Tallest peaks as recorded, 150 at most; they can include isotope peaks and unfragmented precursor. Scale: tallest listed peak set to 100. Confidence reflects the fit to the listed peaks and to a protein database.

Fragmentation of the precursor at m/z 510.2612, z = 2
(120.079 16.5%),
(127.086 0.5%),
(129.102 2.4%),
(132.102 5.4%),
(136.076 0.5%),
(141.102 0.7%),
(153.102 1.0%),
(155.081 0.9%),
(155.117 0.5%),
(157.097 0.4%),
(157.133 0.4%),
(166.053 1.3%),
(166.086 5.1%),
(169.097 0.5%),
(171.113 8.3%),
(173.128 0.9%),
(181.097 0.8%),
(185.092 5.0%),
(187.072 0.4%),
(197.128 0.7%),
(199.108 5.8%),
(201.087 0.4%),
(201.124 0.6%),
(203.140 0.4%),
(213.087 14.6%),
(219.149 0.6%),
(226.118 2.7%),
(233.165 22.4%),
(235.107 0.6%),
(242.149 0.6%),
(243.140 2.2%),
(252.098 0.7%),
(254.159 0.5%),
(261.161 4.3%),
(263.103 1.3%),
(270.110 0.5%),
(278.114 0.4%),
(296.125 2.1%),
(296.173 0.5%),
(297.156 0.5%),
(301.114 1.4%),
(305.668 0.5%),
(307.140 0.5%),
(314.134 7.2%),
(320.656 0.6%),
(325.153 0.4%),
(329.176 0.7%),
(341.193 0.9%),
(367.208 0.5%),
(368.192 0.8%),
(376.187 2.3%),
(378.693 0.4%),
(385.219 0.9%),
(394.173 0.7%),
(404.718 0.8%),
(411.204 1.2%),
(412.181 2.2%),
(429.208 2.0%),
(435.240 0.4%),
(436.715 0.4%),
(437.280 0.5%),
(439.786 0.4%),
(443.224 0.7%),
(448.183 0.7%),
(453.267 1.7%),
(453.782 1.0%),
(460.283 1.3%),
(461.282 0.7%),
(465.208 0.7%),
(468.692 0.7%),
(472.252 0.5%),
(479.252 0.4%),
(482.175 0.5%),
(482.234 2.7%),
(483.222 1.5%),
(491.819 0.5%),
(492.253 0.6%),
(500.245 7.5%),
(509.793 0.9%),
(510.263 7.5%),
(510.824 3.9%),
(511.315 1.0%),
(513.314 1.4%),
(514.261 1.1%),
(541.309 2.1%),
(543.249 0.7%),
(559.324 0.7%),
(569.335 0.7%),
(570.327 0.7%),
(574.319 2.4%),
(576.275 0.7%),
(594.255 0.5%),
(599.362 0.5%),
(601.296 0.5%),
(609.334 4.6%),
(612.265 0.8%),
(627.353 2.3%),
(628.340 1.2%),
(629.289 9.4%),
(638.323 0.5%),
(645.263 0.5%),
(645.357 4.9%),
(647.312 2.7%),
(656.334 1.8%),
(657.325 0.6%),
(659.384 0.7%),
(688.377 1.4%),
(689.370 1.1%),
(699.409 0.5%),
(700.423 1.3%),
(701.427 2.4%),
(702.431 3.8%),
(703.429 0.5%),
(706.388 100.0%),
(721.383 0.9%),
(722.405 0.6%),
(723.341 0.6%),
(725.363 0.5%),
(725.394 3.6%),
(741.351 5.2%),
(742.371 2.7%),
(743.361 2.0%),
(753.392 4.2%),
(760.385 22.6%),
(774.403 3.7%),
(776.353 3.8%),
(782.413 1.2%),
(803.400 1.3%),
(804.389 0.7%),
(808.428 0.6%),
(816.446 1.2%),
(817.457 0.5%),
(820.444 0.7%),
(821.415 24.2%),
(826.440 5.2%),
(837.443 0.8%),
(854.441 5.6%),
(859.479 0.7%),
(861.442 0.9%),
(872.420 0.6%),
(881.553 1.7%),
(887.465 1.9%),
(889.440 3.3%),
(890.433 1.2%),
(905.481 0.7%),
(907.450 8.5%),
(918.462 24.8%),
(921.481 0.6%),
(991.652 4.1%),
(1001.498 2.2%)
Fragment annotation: 166.086 y1 +F | 609.334 y5 | 706.388 y6 +P | 821.415 y7 +D | 918.462 y8 +P | 199.108 b2 +TP | 314.134 b3 +D | 741.351 b7 | 854.441 b8 +I | 688.377 y6-H2O | 803.400 y7-H2O | 804.389 y7-NH3 | 181.097 b2-H2O | 296.125 b3-H2O | 723.341 b7-H2O | 171.113 a2 | 826.440 a8 | 510.263 parent++ | 157.097 int PS-CO | 173.128 int SI-CO | 185.092 int PS | 201.124 int SI | 213.087 int PD | 341.193 int PSR | 541.309 int PSRSI | 120.079 F immonium
Top hit: TPDPSRSIF, high
Mods: none
Calculated monoisotopic mass: 1018.5084 Da
Mass error: -0.5 ppm
Backbone bonds with an ion: 6 of 8
Source protein: Secernin-1 (SCRN1, Q12765)
Protein positions: 297-305
Organism: Homo sapiens
Observed mass: 1018.508 Da
Apparently also in the isolation window: LFDANKAEL (2+, m/z 510.77): 132.102 y1 | 261.161 b2 | 376.187 b3 | 574.319 y5 | 645.357 y6 | 760.385 y7 | 889.440 b8 | 907.450 y8

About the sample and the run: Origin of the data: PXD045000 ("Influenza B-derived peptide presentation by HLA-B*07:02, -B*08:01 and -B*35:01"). This sample is of Homo sapiens origin. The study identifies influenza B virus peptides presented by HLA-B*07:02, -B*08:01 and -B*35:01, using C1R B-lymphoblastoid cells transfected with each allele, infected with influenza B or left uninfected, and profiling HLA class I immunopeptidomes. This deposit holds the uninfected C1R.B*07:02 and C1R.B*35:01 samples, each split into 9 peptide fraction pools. Was there a digestion step? No, the peptides were measured without protease treatment. Measured on Q Exactive.